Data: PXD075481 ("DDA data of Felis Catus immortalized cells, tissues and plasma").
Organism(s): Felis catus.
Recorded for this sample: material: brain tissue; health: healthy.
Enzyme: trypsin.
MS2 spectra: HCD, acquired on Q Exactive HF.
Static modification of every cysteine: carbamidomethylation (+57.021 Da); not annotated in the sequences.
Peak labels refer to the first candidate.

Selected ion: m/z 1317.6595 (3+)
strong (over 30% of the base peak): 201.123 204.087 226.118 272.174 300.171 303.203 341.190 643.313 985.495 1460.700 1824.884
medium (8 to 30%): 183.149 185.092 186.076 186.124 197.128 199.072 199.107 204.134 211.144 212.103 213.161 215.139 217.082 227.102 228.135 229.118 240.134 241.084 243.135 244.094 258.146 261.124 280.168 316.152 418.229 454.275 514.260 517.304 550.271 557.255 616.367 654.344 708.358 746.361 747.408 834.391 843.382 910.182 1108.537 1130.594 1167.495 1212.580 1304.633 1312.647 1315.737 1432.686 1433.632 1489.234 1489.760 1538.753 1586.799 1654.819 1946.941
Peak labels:
199.072,internal DT-H2O
201.123,internal EV-CO
213.161,internal LV
217.082,internal DT
228.135,internal VQ
229.118,internal EV
300.171,y_6-NH3++
303.203,y_3
418.229,y_4
517.304,y_5
550.271,b_13++
616.367,y_6
643.313,b_7
747.408,y_7
985.495,b_11
1108.537,b_23++
1315.737,y_12
1432.686,b_29++
1460.700,b_16
1489.234,b_30++
1538.753,b_31++
1654.819,y_32++
1824.884,b_36++
1946.941,b_21
Possible identities:
1) RGTGGVDTAAVGGVFDVSNADRLGFSEVELVQMVVDGVK [90%]
Mods: none | Theoretical neutral mass: 3949.9844 Da | Precursor mass error: -7.0 ppm | Intensity explained: 50% | Bonds covered: 15 of 38 | Protein match: Creatine kinase B-type (CKB, A0ABI7XBY7) | Residues: 403-441